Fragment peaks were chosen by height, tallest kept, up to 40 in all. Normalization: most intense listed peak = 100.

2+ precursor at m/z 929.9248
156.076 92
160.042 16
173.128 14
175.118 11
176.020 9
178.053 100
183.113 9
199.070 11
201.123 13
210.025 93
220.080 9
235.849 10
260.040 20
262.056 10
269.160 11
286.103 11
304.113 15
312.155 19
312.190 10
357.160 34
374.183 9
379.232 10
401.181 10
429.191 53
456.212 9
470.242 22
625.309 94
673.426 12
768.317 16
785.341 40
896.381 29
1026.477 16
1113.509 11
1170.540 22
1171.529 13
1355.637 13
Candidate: LSESSGQGSIQC(+57.02)PVC(+57.02)LH
Confidence: high
Next best: nothing close
Mods: carbamidomethylation on C12 and carbamidomethylation on C15
Formula: C75H123N23O28S2
Calculated mass: 1857.8349 Da
Precursor error: +0.1 ppm
Backbone bonds with an ion: 10 of 16
Protein: Ly6/PLAUR domain containing 11 (Lypd11, Q8CFJ5)
Residues: 77-93
Species: Mus musculus
Observed mass: 1857.835 Da
Termini: one end was not made by the enzyme
Stretches of unproven order: L1-S2, E3-S5, G6-Q7, I10-Q11, P13-V14
Marked peaks:
- 156.076: y1
- 269.160: y2
- 429.191: y3
- 625.309: y5
- 785.341: y6
- 1026.477: y8
- 1113.509: y9
- 1170.540: y10
- 1355.637: y12
- 201.123: b2
- 896.381: y7-NH3
- 183.113: b2-H2O
- 312.155: b3-H2O
- 173.128: a2
- 286.103: SES-H2O internal
- 304.113: SES internal
- 357.160: C(+57.02)PV internal
- 470.242: PVC(+57.02)L internal

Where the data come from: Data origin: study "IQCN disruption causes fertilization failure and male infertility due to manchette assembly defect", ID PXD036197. Origin (species): Mus musculus. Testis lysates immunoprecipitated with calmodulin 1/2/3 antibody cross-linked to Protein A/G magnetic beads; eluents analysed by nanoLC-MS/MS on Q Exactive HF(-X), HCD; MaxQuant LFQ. Sample details: strain: C57BL/6J; material: testis; time: 8 weeks of age; extract: calmodulin immunoprecipitation eluate. Peptides were produced with trypsin as the protease. Which instrument? Q Exactive HF. Multiply charged fragments may be listed at their singly charged m/z, since the data were charge-deconvoluted.